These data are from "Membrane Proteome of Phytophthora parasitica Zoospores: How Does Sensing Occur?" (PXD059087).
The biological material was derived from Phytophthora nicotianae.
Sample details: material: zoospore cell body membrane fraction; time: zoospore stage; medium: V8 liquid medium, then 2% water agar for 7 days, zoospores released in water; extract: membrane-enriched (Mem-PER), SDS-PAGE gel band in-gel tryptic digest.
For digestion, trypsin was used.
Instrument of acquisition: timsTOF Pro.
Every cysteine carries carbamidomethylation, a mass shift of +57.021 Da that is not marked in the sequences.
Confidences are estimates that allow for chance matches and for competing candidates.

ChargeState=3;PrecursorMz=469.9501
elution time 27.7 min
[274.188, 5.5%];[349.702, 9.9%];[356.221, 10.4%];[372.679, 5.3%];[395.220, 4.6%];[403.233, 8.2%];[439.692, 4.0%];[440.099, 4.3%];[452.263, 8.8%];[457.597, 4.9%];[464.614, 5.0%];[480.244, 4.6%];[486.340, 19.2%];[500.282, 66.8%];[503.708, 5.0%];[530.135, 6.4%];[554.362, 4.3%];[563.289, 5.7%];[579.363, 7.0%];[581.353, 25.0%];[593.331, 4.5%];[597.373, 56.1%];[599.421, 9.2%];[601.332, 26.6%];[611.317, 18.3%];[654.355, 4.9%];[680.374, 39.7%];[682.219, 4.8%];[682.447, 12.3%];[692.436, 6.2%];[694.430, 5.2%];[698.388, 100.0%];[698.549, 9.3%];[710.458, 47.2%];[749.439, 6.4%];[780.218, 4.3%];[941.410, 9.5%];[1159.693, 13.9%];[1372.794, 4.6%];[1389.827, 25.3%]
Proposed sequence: KINLQLPTPEVR
ID confidence: 0.99
Chemical formula: C63H110N18O18
Theoretical neutral mass: 1406.8245 Da
Backbone bonds with an ion: 6 of 11
Marked peaks:
- 274.19: y2
- 349.70: y6^2
- 403.23: y3
- 500.28: y4
- 579.36: b5-H2O
- 597.37: b5
- 601.33: y5
- 680.37: y6-H2O
- 692.44: b6-H2O
- 698.39: y6
- 710.46: b6